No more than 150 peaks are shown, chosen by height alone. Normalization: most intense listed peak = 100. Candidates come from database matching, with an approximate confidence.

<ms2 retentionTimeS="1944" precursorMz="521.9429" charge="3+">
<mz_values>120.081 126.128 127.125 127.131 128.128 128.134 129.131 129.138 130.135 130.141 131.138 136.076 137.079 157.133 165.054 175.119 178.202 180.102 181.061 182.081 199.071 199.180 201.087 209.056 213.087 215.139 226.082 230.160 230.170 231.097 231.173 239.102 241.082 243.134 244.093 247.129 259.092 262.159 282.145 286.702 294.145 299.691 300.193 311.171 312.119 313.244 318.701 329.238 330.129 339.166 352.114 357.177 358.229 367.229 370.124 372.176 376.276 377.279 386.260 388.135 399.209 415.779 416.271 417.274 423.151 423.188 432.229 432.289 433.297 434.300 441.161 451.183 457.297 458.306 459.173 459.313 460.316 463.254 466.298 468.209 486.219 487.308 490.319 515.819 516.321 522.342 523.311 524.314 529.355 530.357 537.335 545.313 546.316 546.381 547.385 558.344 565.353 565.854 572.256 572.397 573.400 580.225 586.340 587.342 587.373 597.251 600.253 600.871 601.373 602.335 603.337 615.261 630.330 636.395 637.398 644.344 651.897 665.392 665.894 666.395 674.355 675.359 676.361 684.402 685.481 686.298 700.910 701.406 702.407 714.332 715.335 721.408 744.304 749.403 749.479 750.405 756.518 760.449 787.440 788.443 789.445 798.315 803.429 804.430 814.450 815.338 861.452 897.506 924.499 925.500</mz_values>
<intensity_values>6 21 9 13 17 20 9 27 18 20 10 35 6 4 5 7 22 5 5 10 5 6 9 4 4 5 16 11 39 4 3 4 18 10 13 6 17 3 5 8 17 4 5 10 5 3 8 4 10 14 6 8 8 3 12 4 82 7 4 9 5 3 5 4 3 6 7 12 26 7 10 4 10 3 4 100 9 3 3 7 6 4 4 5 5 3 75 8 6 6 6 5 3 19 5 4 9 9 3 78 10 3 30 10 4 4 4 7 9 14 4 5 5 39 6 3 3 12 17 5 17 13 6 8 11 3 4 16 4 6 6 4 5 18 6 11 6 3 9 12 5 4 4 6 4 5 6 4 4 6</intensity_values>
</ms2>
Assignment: ENLEEEAIIM[Oxidation]K[TMT6plex] - 99%
Chemical formula: C64[13C]4H115N14[15N]O24S; Theoretical neutral mass: 1562.8065 Da; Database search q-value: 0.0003; Source protein: NADH dehydrogenase [ubiquinone] 1 alpha subcomplex subunit 13 (Ndufa13, Q9ERS2); Precursor neutral mass: 1562.807 Da; Order not fixed by the main ion series: E1-N2
Labelled peaks: reporter ion at 126.128 | reporter ion at 127.125 | reporter ion at 127.131 | reporter ion at 128.128 | reporter ion at 128.134 | reporter ion at 129.131 | reporter ion at 129.138 | reporter ion at 130.135 | reporter ion at 130.141 | reporter ion at 131.138 | b2-H2O at 226.082 | y2-CH4SO++ at 230.160 | tag ion at 230.170 | tag ion M+1 at 231.173 | b2 at 244.093 | y2++ at 262.159 | y3-CH4SO++ at 286.702 | y3++ at 318.701 | b3-H2O at 339.166 | b3 at 357.177 | y1 at 376.276 | y1 M+1 at 377.279 | y2-CH4SO at 459.313 | y2-CH4SO M+1 at 460.316 | b4-H2O at 468.209 | b4 at 486.219 | y3-CH4SO at 572.397 | y3-CH4SO M+1 at 573.400 | b5-H2O at 597.251 | b5 at 615.261 | y3 at 636.395 | y3 M+1 at 637.398 | y4-CH4SO at 685.481 | b6 at 744.304 | y4 at 749.479 | y5-CH4SO at 756.518 | b7-NH3 at 798.315 | b7 at 815.338

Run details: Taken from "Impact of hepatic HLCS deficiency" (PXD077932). Taxon: Mus musculus. Conditions of this sample: run type: fraction series; material: liver; genotype: Hlcs floxed; time: 24 h fasted; tmt mix: eGFP-injected control and iCre-injected Hlcs liver knockout; fraction: 1. Digestion protease: trypsin. Peptides were fragmented with HCD and the spectra were recorded on Orbitrap Fusion Lumos.